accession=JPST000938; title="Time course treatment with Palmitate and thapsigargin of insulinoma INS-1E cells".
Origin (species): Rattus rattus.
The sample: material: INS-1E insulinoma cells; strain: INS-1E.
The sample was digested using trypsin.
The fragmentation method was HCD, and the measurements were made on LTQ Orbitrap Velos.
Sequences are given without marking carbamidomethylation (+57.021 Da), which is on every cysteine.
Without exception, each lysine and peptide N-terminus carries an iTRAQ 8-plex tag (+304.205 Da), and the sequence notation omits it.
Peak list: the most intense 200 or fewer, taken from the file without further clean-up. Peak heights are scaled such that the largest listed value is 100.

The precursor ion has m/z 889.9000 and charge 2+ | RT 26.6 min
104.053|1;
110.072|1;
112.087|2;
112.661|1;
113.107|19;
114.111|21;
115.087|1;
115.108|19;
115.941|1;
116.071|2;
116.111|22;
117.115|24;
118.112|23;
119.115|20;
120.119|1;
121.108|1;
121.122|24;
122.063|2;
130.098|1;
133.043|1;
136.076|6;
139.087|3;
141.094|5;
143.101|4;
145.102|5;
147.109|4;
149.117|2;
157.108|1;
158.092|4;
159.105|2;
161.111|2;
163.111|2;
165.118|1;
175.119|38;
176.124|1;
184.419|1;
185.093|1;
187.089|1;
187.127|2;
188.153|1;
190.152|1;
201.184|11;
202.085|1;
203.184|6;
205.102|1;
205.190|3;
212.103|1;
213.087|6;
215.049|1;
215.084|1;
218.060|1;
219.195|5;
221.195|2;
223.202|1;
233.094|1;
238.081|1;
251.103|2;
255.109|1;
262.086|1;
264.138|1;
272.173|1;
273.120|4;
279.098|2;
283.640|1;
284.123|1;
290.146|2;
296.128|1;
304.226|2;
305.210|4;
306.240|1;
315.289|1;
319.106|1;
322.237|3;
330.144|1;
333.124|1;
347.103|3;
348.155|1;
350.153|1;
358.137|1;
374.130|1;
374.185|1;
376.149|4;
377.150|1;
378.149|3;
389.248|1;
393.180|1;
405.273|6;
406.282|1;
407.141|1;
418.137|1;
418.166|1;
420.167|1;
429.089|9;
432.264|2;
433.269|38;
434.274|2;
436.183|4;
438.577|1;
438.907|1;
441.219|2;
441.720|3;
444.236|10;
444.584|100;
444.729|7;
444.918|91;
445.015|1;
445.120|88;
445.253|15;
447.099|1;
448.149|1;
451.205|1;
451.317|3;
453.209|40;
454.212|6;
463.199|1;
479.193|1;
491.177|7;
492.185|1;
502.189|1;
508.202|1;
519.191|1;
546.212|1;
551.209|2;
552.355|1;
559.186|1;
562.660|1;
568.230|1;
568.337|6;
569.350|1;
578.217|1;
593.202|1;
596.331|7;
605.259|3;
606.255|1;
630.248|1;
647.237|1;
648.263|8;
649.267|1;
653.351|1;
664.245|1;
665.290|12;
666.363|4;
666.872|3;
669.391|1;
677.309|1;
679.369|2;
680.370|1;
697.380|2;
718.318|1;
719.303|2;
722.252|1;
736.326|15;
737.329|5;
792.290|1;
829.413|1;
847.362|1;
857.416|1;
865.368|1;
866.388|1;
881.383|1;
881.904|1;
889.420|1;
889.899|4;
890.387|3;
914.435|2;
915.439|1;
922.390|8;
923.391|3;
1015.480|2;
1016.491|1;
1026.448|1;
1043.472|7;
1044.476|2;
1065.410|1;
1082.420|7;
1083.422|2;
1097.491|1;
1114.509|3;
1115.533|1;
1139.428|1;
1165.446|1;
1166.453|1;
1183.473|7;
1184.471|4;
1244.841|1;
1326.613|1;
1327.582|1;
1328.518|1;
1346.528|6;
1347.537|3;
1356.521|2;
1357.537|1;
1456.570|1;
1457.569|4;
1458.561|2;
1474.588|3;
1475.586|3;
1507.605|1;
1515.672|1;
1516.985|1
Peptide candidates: {"QYTCGEAPDYDR": "99%"}
Modifications: only the fixed ones
Elemental formula: C68[13C]7H111N20[15N]O27S
Monoisotopic mass: 1777.7884 Da
Precursor mass error: -1.7 ppm
Bond coverage: 11 of 11
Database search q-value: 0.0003
Stretches of unproven order: none
Fragment assignments:
175.119: y1
290.146: y2
453.209: y3
568.230: y4
665.290: y5
736.326: y6
865.368: y7
922.390: y8
1082.420: y9
1183.473: y10
1346.528: y11
433.269: b1
596.331: b2
697.380: b3
857.416: b4
914.435: b5
1043.472: b6
1114.509: b7
157.108: y1-H2O
158.092: y1-NH3
273.120: y2-NH3
436.183: y3-NH3
551.209: y4-NH3
648.263: y5-NH3
718.318: y6-H2O
719.303: y6-NH3
847.362: y7-H2O
1165.446: y10-H2O
1328.518: y11-H2O
679.369: b3-H2O
1026.448: b6-NH3
1097.491: b7-NH3
405.273: a1
568.337: a2
669.391: a3
829.413: a4
1015.480: a6
881.383: precursor-NH3(2+)
889.899: precursor(2+)
284.123: int(APD)
319.106: int(TCG)
347.103: int(CGE)
376.149: int(PDY)
418.137: int(CGEA)
448.149: int(TCGE)
491.177: int(PDYD)
112.087: immonium R-NH3
133.043: immonium C(cam)
136.076: immonium Y
305.210: cleaved tag
113.107: reporter ion
114.111: reporter ion
115.108: reporter ion
116.111: reporter ion
117.115: reporter ion
118.112: reporter ion
119.115: reporter ion
120.119: reporter ion
121.108: reporter ion
121.122: reporter ion
176.124: y1 M+1
377.150: int(PDY) M+1
406.282: a1 M+1
434.274: b1 M+1
454.212: y3 M+1
492.185: int(PDYD) M+1
569.350: a2 M+1
649.267: y5-NH3 M+1
680.370: b3-H2O M+1
737.329: y6 M+1
890.387: precursor(2+) M+1
915.439: b5 M+1
923.391: y8 M+1
1016.491: a6 M+1
1044.476: b6 M+1
1083.422: y9 M+1
1166.453: y10-H2O M+1
1184.471: y10 M+1
1347.537: y11 M+1